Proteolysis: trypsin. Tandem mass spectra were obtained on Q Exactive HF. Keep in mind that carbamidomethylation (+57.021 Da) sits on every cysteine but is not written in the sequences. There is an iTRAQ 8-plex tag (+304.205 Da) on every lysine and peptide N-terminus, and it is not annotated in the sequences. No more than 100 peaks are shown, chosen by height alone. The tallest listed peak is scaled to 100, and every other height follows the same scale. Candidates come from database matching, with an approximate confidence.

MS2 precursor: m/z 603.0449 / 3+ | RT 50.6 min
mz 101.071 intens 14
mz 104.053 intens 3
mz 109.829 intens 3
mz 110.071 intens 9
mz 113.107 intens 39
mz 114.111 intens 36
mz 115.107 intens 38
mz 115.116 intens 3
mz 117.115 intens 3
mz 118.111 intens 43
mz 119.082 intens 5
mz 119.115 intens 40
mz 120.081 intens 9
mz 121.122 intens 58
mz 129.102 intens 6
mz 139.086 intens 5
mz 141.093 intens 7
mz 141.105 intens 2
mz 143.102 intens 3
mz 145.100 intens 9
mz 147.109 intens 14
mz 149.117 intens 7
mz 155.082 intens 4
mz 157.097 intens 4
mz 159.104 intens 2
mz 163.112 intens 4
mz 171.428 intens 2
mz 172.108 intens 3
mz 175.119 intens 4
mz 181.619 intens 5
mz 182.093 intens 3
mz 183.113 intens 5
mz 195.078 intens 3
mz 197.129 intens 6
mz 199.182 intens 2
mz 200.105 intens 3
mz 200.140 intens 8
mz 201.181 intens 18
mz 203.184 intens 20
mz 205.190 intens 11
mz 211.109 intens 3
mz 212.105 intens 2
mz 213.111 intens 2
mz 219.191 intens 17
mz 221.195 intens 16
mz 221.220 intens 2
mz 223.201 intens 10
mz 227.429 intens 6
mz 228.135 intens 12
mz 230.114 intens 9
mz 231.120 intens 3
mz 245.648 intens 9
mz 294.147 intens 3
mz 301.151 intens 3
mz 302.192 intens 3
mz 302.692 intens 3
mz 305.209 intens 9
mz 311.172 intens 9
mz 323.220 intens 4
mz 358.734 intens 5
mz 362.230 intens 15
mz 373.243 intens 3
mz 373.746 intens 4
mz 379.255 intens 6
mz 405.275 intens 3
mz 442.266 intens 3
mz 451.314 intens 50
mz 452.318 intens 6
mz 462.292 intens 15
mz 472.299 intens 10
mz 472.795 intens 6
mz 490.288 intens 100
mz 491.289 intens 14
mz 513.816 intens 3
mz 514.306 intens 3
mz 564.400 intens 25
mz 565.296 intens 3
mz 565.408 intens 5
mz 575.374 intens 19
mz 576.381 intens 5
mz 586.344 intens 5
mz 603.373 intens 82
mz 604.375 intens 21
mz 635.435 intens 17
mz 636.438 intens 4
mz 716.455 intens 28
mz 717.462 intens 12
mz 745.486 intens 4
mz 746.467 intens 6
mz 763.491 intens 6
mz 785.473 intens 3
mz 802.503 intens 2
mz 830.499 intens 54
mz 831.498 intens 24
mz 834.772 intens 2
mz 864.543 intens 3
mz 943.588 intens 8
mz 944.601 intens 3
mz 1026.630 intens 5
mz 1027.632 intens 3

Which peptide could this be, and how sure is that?
GQILNLTQALK
Probability correct: 99%

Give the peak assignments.
490.288 (b2+); 121.122 (tag reporter); 830.499 (b5+); 451.314 (y1+); 118.111 (tag reporter); 119.115 (tag reporter); 113.107 (tag reporter); 115.107 (tag reporter); 114.111 (tag reporter); 716.455 (b4+); 564.400 (y2+); 831.498 (b5+ isotope); 575.374 (a3+); 635.435 (y3+); 462.292 (a2+); 362.230 (b1+); 101.071 (imm Q); 491.289 (b2+ isotope); 717.462 (b4+ isotope); 305.209 (cleaved tag); 230.114 (internal TQ); 943.588 (b6+); 763.491 (y4+); 746.467 (y4-NH3+); 452.318 (y1+ isotope); 565.408 (y2+ isotope); 1026.630 (b7-H2O+); 586.344 (b3-NH3+); 576.381 (a3+ isotope); 636.438 (y3+ isotope); 745.486 (y4-H2O+); 864.543 (y5+); 231.120 (internal TQ isotope); 115.116 (tag reporter); 301.151 (internal TQA); 1027.632 (b7-H2O+ isotope); 117.115 (tag reporter); 442.266 (internal LNLT); 802.503 (a5+)

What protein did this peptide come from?
Phosphatidylinositol 4-kinase type 2 (A0A8C2PCJ6), residues 470 to 480; the same sequence is also encoded elsewhere (other genes: 3).

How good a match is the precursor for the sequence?
The calculated value is m/z 603.0469, and the resulting error is -3.3 ppm.